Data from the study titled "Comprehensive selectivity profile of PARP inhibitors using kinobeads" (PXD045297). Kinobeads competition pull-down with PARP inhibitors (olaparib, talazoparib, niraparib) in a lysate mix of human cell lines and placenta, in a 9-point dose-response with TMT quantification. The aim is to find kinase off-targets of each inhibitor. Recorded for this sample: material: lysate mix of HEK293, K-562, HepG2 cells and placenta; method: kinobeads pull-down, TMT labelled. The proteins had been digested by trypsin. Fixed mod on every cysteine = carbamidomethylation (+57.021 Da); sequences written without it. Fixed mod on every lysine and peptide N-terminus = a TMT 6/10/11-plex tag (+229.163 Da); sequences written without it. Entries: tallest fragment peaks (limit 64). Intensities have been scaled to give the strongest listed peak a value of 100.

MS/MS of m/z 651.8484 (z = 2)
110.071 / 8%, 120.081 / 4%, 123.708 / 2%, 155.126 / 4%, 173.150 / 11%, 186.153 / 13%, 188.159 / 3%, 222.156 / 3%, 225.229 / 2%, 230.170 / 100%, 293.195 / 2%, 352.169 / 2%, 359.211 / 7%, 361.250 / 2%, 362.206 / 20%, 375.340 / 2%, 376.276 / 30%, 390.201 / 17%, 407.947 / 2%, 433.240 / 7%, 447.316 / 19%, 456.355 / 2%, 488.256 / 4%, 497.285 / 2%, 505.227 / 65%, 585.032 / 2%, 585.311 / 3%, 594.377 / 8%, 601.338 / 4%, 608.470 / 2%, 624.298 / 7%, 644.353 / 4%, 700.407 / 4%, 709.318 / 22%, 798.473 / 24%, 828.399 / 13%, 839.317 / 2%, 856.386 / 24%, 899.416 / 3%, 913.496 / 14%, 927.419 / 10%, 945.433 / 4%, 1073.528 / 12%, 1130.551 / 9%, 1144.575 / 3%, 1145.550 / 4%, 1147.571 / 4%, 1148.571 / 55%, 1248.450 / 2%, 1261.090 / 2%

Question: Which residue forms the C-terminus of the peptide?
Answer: K, that is, lysine.

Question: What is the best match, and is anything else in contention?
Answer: CDFGFAK (prob. 0.95)

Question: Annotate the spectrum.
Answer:
120.081: Imm-F
230.170: cleaved tag
362.206: a1+
376.276: y1+
390.201: b1+
447.316: y2+
505.227: b2+
594.377: y3+
624.298: a3+
709.318: b4+
798.473: y5+
856.386: b5+
913.496: y6+
927.419: b6+

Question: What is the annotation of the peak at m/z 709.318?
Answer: The ion b4+ accounts for m/z 709.318: the first 4 residues (CDFG), charge 1+.

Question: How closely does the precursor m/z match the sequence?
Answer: -1.6 ppm, based on a calculated m/z of 651.8495.

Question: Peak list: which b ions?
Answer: b1, b2, b4, b5 and b6.